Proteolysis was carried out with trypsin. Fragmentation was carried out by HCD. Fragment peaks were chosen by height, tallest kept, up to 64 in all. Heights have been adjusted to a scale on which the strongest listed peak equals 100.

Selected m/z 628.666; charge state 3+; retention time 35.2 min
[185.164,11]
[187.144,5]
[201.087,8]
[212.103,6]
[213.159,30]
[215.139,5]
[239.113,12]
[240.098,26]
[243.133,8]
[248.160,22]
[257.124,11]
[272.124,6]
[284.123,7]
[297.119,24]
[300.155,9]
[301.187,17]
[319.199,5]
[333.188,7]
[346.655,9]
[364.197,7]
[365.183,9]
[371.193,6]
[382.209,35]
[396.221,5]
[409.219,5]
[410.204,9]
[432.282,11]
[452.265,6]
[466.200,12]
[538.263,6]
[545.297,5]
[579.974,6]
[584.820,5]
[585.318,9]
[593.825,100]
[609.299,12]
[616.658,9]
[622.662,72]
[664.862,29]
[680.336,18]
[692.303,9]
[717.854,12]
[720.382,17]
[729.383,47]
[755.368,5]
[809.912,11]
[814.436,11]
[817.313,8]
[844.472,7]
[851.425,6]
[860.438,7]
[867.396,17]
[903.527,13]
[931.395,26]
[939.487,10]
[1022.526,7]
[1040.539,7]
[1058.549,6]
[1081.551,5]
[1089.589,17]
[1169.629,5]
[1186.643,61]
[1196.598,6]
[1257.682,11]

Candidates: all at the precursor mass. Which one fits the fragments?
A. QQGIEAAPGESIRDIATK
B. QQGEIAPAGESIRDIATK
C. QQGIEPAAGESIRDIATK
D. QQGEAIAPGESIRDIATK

It's A: QQGIEAAPGESIRDIATK. Matched fragment ions of the b and y series: 14 for A, 11 for B, 11 for C and 12 for D.

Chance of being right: 99%
Ions assigned:
- 248.160: y2
- 319.199: y3
- 432.282: y4
- 903.527: y8
- 452.265: y8++
- 1089.589: y10
- 545.297: y10++
- 1186.643: y11
- 593.825: y11++
- 1257.682: y12
- 664.862: y13++
- 729.383: y14++
- 814.436: y16++
- 257.124: b2
- 301.187: y3-H2O
- 584.820: y11-H2O++
- 585.318: y11-NH3++
- 720.382: y14-H2O++
- 239.113: b2-H2O
- 240.098: b2-NH3
- 297.119: b3-NH3
- 409.219: b4-H2O
- 410.204: b4-NH3
- 538.263: b5-H2O
- 609.299: b6-H2O
- 680.336: b7-H2O
- 717.854: b14-H2O++
- 809.912: b16-H2O++
- 860.438: b17-H2O++
- 622.662: parent-H2O+++
- 201.087: internal EA
- 215.139: internal IE-CO
- 243.133: internal IE
- 272.124: internal EAA
- 284.123: internal PGE
- 300.155: internal GIE
- 371.193: internal GIEA